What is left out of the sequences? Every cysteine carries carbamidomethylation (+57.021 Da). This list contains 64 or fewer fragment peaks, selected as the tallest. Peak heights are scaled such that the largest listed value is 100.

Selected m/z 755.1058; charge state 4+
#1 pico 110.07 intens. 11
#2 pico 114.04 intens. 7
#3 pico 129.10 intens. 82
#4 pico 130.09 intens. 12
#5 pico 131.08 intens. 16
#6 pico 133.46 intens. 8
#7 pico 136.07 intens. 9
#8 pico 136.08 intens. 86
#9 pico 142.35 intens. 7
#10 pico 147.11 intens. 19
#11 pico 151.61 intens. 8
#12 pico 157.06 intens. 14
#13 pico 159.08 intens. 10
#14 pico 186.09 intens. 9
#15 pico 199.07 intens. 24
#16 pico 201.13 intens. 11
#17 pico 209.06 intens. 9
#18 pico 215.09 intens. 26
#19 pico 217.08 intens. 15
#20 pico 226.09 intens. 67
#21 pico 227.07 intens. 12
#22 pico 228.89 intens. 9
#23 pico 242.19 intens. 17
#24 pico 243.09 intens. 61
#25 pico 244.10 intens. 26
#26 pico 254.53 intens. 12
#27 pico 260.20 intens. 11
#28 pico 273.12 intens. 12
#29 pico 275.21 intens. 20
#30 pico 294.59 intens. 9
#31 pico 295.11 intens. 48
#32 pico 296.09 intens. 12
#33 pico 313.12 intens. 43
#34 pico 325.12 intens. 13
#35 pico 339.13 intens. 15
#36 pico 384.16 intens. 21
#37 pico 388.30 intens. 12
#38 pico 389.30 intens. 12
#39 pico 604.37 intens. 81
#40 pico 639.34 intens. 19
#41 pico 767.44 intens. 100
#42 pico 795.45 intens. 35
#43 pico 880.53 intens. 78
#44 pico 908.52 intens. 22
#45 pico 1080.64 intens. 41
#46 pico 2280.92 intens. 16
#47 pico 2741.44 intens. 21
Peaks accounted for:
y1 +K	147.11
y2 +K	275.21
y3 +L	388.30
y5 +SE	604.37
y6 +Y	767.44
y7 +L	880.53
y9 +TV	1080.64
b2 +EN	244.10
y1-H2O	129.10
y1-NH3	130.09
b2-H2O	226.09
b2-NH3	227.07
b3-H2O	313.12
b4-H2O	384.16
internal SA-CO	131.08
internal SA	159.08
internal AN	186.09
internal SE-H2O	199.07
internal TV	201.13
internal SE	217.08
internal LK	242.19
internal NSA	273.12
immonium H	110.07
immonium Y	136.08
Match: ENSANCPMMHQEHEELTVLYSELKK
Confidence in the match: probable
PTMs: only the fixed ones
Molecular formula: C127H201N35O44S3
Calculated monoisotopic mass: 3016.3729 Da
Explained intensity: 67%
Backbone bonds with an ion: 8 of 24
Neutral mass: 3016.394 Da

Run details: The sample originates from Homo sapiens. Digestion of the proteins employed trypsin. Fragmented by HCD.